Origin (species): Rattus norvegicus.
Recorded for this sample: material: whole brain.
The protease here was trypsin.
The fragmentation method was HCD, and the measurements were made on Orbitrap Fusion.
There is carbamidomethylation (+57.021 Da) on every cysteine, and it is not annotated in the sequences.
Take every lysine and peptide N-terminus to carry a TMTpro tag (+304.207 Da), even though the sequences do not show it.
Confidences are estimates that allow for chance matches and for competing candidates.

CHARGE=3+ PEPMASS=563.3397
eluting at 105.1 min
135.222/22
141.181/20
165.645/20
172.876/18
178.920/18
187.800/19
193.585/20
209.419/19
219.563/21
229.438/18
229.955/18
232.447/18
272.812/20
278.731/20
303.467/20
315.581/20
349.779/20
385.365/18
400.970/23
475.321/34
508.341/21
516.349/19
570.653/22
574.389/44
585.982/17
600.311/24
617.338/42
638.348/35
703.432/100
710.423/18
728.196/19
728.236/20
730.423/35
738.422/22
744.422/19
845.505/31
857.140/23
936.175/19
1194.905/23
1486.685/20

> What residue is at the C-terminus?
Arginine, i.e. R.

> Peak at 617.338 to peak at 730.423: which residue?
Delta = 113.085; match: leucine or isoleucine (L/I) (residue mass 113.084).

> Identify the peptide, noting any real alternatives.
LGVEAALINTNLR, secure

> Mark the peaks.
{"617.338": "y5", "730.423": "y6", "475.321": "b2", "574.389": "b3", "703.432": "b4", "845.505": "b6", "600.311": "y5-NH3"}